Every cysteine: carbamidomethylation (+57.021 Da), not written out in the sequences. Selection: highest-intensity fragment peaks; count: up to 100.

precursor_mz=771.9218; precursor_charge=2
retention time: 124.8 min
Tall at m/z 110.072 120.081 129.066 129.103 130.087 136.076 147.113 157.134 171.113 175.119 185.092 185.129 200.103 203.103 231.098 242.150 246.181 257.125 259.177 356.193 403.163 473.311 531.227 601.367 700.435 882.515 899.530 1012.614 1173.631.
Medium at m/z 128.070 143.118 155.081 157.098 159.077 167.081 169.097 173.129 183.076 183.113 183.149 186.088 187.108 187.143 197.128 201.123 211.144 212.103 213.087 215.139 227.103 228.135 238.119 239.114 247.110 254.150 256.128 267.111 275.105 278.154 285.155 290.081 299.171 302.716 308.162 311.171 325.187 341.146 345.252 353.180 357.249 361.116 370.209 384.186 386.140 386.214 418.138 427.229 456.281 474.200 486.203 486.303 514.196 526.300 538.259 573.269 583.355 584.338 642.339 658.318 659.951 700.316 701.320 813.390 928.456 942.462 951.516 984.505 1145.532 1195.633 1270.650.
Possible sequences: {"LGAQ[Deamidated]CLQAVQQVVK": 0.95}
Elemental formula: C66H115N19O21S; Calculated monoisotopic mass: 1541.8236 Da; Mass error: +3.6 ppm; Observed mass: 1541.829 Da; Order not shown by the fragments: L1-G2, Q4-C5, Q7-A8
Peak annotations:
147.113: y1
129.103: y1-H2O
171.113: b2
899.530: y8
601.367: y5
130.087: y1-NH3
242.150: b3
1012.614: y9
246.181: y2
700.435: y6
403.163: internal Q[Deamidated]CL
531.227: b5
473.311: y4
356.193: internal VQQ
345.252: y3
474.200: internal AQ[Deamidated]CL
299.171: internal QAV
584.338: y5-NH3
427.229: internal QAVQ
143.118: a2
514.196: b5-NH3
456.281: y4-NH3
353.180: b4-H2O
361.116: internal AQ[Deamidated]C
418.138: internal GAQ[Deamidated]C

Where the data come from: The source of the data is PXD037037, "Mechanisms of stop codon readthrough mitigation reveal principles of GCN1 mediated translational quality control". Species in the dataset: Caenorhabditis elegans and Homo sapiens. Digest: trypsin. These are HCD spectra acquired on Q Exactive HF.